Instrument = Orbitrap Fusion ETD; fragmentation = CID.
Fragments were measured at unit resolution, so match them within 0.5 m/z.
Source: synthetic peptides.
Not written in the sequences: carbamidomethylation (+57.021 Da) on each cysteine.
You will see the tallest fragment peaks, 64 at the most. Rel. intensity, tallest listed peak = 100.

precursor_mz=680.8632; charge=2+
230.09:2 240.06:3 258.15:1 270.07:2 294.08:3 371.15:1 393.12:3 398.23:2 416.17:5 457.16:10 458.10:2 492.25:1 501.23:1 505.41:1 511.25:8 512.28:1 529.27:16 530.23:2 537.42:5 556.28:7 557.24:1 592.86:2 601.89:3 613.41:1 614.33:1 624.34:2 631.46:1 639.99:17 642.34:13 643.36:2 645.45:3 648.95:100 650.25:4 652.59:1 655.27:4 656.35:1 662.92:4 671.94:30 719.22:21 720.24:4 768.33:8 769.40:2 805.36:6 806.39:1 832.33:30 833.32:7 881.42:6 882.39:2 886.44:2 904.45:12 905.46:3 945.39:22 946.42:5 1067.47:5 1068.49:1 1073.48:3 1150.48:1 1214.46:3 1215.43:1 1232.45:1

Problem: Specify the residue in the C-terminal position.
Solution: Residue: lysine (K).

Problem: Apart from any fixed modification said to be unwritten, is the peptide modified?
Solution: Yes. Reportable: oxidation on M10.

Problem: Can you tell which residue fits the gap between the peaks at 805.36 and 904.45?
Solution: The gap comes to 99.09. The residue that fits is valine (V), residue mass 99.07.

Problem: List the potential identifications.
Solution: ASEKIIYVYM(+15.99)K, probability 99%

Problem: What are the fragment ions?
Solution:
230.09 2 n/a
240.06 3 n/a
258.15 1 n/a
270.07 2 b3-H2O
294.08 3 y2
371.15 1 n/a
393.12 3 n/a
398.23 2 b4-H2O
416.17 5 b4
457.16 10 y3
458.10 2 y3 13C
492.25 1 n/a
501.23 1 n/a
505.41 1 n/a
511.25 8 b5-H2O
512.28 1 n/a
529.27 16 b5
530.23 2 b5 13C
537.42 5 y8++
556.28 7 y4
557.24 1 y4 13C
592.86 2 y9-H2O++
601.89 3 y9++
613.41 1 n/a
614.33 1 n/a
624.34 2 b6-H2O
631.46 1 n/a
639.99 17 n/a
642.34 13 b6
643.36 2 b6 13C
645.45 3 y10++
648.95 100 n/a
650.25 4 n/a
652.59 1 n/a
655.27 4 n/a
656.35 1 n/a
662.92 4 n/a
671.94 30 precursor-H2O++
719.22 21 y5
720.24 4 y5 13C
768.33 8 n/a
769.40 2 n/a
805.36 6 b7
806.39 1 b7 13C
832.33 30 y6
833.32 7 y6 13C
881.42 6 n/a
882.39 2 n/a
886.44 2 b8-H2O
904.45 12 b8
905.46 3 b8 13C
945.39 22 y7
946.42 5 y7 13C
1067.47 5 b9
1068.49 1 b9 13C
1073.48 3 y8
1150.48 1 n/a
1214.46 3 b10
1215.43 1 b10 13C
1232.45 1 n/a

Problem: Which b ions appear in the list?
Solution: b4, b5, b6, b7, b8, b9 and b10.